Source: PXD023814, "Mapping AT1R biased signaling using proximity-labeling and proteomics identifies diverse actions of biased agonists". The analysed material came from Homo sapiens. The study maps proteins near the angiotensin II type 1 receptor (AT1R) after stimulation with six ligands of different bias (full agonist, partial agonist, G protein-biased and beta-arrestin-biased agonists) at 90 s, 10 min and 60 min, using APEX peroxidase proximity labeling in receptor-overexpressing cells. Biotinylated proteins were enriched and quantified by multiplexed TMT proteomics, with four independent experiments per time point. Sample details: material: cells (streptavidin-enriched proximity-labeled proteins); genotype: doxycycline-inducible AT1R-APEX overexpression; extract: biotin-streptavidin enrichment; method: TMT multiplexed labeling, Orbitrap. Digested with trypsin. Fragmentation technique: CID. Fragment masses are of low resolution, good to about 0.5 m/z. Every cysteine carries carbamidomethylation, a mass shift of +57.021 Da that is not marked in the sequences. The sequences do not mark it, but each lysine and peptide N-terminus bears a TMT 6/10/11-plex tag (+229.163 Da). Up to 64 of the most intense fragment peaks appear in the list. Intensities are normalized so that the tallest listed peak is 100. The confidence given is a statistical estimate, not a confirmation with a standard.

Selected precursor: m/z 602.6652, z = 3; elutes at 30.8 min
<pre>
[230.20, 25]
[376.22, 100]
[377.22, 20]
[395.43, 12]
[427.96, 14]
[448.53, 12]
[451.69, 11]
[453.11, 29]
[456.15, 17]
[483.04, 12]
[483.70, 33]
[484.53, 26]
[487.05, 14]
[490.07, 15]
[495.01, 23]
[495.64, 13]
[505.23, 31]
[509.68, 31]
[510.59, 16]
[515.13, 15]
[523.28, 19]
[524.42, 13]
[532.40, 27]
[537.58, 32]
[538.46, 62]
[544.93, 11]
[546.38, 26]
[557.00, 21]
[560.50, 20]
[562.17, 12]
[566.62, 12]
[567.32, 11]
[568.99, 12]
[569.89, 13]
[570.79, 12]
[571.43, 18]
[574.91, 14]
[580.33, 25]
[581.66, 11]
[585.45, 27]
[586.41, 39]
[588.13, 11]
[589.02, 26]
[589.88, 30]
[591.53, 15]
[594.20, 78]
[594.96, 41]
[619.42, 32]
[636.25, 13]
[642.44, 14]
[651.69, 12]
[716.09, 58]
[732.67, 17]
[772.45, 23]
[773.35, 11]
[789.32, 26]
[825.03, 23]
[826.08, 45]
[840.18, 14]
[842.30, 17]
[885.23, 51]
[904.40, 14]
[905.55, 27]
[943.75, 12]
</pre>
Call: CSELQGIGLNEK (confidence 99%)
PTMs: only the fixed ones
Calculated mass: 1804.9759 Da
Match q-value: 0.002
Observed mass: 1804.974 Da
Stretches of unproven order: C1-G6
Matched peaks:
<pre>
[230.20, 25] (none)
[376.22, 100] (y1)
[377.22, 20] (y1 isotope)
[395.43, 12] (none)
[427.96, 14] (none)
[448.53, 12] (none)
[451.69, 11] (y6++)
[453.11, 29] (none)
[456.15, 17] (none)
[483.04, 12] (none)
[483.70, 33] (none)
[484.53, 26] (none)
[487.05, 14] (none)
[490.07, 15] (none)
[495.01, 23] (none)
[495.64, 13] (none)
[505.23, 31] (y2)
[509.68, 31] (b7++)
[510.59, 16] (none)
[515.13, 15] (none)
[523.28, 19] (none)
[524.42, 13] (none)
[532.40, 27] (none)
[537.58, 32] (b8++)
[538.46, 62] (none)
[544.93, 11] (none)
[546.38, 26] (none)
[557.00, 21] (none)
[560.50, 20] (none)
[562.17, 12] (none)
[566.62, 12] (none)
[567.32, 11] (none)
[568.99, 12] (none)
[569.89, 13] (none)
[570.79, 12] (none)
[571.43, 18] (none)
[574.91, 14] (none)
[580.33, 25] (none)
[581.66, 11] (none)
[585.45, 27] (none)
[586.41, 39] (none)
[588.13, 11] (b3-H2O)
[589.02, 26] (none)
[589.88, 30] (none)
[591.53, 15] (none)
[594.20, 78] (b9++)
[594.96, 41] (none)
[619.42, 32] (y3)
[636.25, 13] (none)
[642.44, 14] (none)
[651.69, 12] (none)
[716.09, 58] (b11++)
[732.67, 17] (none)
[772.45, 23] (none)
[773.35, 11] (none)
[789.32, 26] (y5)
[825.03, 23] (none)
[826.08, 45] (none)
[840.18, 14] (none)
[842.30, 17] (none)
[885.23, 51] (none)
[904.40, 14] (b6)
[905.55, 27] (none)
[943.75, 12] (none)
</pre>